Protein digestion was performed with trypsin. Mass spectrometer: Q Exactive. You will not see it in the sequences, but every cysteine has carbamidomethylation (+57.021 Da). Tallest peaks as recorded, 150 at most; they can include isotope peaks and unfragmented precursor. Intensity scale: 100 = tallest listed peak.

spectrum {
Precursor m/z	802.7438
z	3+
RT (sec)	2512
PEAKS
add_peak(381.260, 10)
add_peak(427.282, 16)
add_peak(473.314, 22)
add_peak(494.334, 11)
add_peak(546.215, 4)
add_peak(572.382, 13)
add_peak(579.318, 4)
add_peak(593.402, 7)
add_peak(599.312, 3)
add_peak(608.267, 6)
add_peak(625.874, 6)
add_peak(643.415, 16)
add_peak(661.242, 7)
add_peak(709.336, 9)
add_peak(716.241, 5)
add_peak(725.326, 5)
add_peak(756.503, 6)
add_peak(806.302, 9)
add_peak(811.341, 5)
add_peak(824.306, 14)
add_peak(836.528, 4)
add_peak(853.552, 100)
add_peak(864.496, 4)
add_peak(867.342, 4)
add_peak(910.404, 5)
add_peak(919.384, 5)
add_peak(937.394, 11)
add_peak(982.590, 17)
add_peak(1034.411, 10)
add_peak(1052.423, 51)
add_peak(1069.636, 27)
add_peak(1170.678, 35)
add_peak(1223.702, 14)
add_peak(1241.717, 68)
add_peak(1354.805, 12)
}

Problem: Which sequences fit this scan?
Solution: DIYDTDGSNAIATSEPLAVLVNK
Estimated confidence: very strong

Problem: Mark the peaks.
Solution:
- y(8), 853.552
- y(12), 1241.717
- b(10), 1052.423
- y(11), 1170.678
- y(10), 1069.636
- y(4), 473.314
- y(9), 982.590
- y(8)++, 427.282
- y(6), 643.415
- y(12)-H2O, 1223.702
- y(5), 572.382
- y(13), 1354.805
- int. PLAVL, 494.334
- b(10)-H2O, 1034.411
- int. PLAVLV, 593.402
- b(5), 608.267
- y(7), 756.503
- y(8)-NH3, 836.528
- b(8), 867.342

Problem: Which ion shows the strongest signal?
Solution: The peak at m/z 853.552 comes from y(8), that is, the last 8 residues (PLAVLVNK), charge 1+.

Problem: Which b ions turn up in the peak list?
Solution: b5, b8 and b10.

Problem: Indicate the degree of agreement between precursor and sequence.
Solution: Theoretical m/z 802.7393; mass error +5.6 ppm.